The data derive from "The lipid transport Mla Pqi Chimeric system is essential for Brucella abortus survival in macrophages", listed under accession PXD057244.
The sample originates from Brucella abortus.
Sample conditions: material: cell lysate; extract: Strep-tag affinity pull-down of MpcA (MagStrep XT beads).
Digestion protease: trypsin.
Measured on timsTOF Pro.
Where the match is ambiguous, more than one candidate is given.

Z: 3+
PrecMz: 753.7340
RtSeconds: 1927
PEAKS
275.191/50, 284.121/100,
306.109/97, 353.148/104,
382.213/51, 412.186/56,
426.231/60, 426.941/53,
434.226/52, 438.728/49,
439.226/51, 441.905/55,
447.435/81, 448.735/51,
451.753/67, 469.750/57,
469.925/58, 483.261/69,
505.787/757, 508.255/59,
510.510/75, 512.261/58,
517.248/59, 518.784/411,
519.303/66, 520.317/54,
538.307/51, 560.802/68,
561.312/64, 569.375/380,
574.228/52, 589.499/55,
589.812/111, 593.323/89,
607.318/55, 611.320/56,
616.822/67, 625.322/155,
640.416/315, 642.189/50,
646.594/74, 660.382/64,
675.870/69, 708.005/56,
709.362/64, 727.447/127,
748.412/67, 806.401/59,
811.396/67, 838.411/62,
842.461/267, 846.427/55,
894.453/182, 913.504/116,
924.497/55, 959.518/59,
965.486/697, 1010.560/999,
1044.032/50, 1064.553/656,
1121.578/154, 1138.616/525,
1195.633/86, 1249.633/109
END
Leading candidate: AAGHPIISM[Oxidation]AVGQPADSAPVVVR
Reliability: almost certain
PTMs: oxidation on M9
Theoretical neutral mass: 2258.1841 Da
Precursor error: -1.8 ppm
Backbone bonds with an ion: 11 of 22
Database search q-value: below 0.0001
Protein: aspartate transaminase (BruAb1_0922, Q57DJ8)
Position in protein: 27-49
Organism: Brucella abortus
Precursor neutral mass: 2258.180 Da
Explained peaks: 569.375 -> y_5, 640.416 -> y_6, 727.447 -> y_7, 842.461 -> y_8, 913.504 -> y_9, 1010.560 -> y_10, 505.787 -> y_10²⁺, 1138.616 -> y_11, 1195.633 -> y_12, 660.382 -> b_7, 894.453 -> b_9, 965.486 -> b_10, 1064.553 -> b_11, 1121.578 -> b_12, 1249.633 -> b_13, 625.322 -> b_13²⁺, 709.362 -> b_15²⁺, 560.802 -> y_11-H2O²⁺, 589.812 -> y_12-NH3²⁺, 438.728 -> b_9-H2O²⁺, 284.121 -> int. PAD, 306.109 -> int. SM[Oxidation]A, 439.226 -> b_9-H2O²⁺ M+1